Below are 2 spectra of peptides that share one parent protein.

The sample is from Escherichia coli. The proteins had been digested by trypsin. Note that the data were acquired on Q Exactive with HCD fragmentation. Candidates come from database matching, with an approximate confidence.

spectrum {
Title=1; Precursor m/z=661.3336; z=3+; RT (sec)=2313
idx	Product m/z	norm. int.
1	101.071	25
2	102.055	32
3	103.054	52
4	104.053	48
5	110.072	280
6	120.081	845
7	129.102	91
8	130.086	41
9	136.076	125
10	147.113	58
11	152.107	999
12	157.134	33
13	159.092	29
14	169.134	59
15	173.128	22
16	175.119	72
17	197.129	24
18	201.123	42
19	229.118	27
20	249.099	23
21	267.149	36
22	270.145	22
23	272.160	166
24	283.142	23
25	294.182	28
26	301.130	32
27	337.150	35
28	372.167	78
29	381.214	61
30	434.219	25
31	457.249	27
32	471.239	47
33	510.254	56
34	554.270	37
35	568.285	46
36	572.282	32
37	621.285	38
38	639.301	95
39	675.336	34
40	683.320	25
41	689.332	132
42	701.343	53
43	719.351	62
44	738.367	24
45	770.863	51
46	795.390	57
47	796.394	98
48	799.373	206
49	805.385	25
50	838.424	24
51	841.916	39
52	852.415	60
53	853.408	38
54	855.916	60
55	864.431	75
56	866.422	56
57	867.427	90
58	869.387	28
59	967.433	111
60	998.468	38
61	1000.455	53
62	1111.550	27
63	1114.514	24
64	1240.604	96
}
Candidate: GREPQLDAMLEHYGIK(cr)G
Probability: 99%
Assignments: 272.16 is y2 +K(cr)G, 568.29 is b5, 796.39 is b7 +LD, 867.43 is b8 +A, 434.22 is b8++, 998.47 is b9 +M, 1111.55 is b10 +L, 1240.60 is b11 +E, 689.33 is b12++ +H, 770.86 is b13++ +Y, 799.37 is b14++ +G, 855.92 is b15++ +I, 101.07 is Imm-Q, 102.06 is Imm-E, 104.05 is Imm-M, 110.07 is Imm-H, 136.08 is Imm-Y

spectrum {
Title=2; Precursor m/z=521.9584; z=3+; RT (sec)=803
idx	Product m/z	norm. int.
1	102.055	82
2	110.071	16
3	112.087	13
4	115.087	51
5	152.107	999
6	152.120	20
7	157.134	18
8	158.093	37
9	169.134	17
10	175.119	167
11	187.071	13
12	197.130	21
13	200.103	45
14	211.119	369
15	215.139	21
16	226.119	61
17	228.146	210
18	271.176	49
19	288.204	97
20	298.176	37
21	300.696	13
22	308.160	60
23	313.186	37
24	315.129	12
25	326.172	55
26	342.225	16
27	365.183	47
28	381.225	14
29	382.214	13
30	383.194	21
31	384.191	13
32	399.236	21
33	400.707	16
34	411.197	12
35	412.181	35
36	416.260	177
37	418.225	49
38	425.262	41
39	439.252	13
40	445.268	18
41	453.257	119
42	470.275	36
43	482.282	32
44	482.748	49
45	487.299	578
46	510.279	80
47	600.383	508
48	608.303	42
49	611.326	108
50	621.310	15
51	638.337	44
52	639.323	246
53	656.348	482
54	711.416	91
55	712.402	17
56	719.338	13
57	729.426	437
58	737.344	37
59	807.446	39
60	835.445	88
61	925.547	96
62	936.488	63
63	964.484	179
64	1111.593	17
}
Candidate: ARPQGEK(cr)ELAQLR
Probability: 99%
Assignments: 175.12 is y1 +R, 288.20 is y2 +L, 416.26 is y3 +Q, 487.30 is y4 +A, 600.38 is y5 +L, 300.70 is y5++, 729.43 is y6 +E, 925.55 is y7 +K(cr), 228.15 is b2 +AR, 453.26 is b4 +PQ, 510.28 is b5 +G, 639.32 is b6 +E, 835.45 is b7 +K(cr), 418.23 is b7++, 964.48 is b8 +E, 482.75 is b8++, 158.09 is y1-NH3, 271.18 is y2-NH3, 399.24 is y3-NH3, 470.28 is y4-NH3, 711.42 is y6-H2O, 712.40 is y6-NH3, 211.12 is b2-NH3, 621.31 is b6-H2O, 425.26 is a4, 482.28 is a5, 611.33 is a6, 807.45 is a7, 936.49 is a8, 187.07 is GE internal, 200.10 is AQ internal, 226.12 is PQ internal, 298.18 is EK(cr)-CO internal, 308.16 is EK(cr)-H2O internal, 313.19 is LAQ internal, 315.13 is QGE internal, 326.17 is EK(cr) internal, 365.18 is GEK(cr)-H2O internal, 383.19 is GEK(cr) internal, 412.18 is PQGE internal, 439.25 is K(cr)EL internal, 608.30 is PQGEK(cr) internal, 737.34 is PQGEK(cr)E internal, 102.06 is Imm-E, 112.09 is Imm-R-NH3

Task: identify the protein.
Oligopeptidase A (prlC, P27298).

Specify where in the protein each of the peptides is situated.
ARPQGEKELAQLR (305-317), GREPQLDAMLEHYGIKG (664-680).

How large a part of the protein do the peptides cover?
The peptides cover 30 of the 680 residues, i.e. 4%.